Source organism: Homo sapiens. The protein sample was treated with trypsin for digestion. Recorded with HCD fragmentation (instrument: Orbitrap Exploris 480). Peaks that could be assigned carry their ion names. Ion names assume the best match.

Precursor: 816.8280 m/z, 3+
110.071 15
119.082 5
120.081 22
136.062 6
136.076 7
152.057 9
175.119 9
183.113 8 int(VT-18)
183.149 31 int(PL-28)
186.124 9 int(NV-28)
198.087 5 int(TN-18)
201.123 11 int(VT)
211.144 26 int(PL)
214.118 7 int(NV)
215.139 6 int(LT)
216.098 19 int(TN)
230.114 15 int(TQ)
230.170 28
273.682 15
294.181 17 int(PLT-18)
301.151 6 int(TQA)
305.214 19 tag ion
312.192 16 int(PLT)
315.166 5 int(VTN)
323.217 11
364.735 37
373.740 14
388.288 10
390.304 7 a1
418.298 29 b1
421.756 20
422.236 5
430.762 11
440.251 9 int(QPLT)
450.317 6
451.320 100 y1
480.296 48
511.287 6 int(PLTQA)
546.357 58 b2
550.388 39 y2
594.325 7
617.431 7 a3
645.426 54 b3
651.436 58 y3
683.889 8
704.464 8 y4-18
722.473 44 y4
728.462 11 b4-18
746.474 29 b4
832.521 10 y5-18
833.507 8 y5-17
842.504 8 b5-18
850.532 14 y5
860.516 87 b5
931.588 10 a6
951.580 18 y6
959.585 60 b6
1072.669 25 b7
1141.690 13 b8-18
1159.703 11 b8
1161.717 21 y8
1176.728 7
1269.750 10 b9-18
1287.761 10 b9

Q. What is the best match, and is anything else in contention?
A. (tmtpro)-LQVTNVLSQPLTQATVK(tmtpro) - near certain, 99%

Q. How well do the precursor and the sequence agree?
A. The m/z calculates to 816.8276, so the error is +0.5 ppm.

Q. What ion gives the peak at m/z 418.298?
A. Ion b1 is the peak at m/z 418.298: the first residue (L), charge 1+.

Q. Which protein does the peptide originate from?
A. Dolichyl-diphosphooligosaccharide--protein glycosyltransferase subunit 2 (RPN2, P04844), residues 290 to 306.

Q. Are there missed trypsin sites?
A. Missed cleavages: none.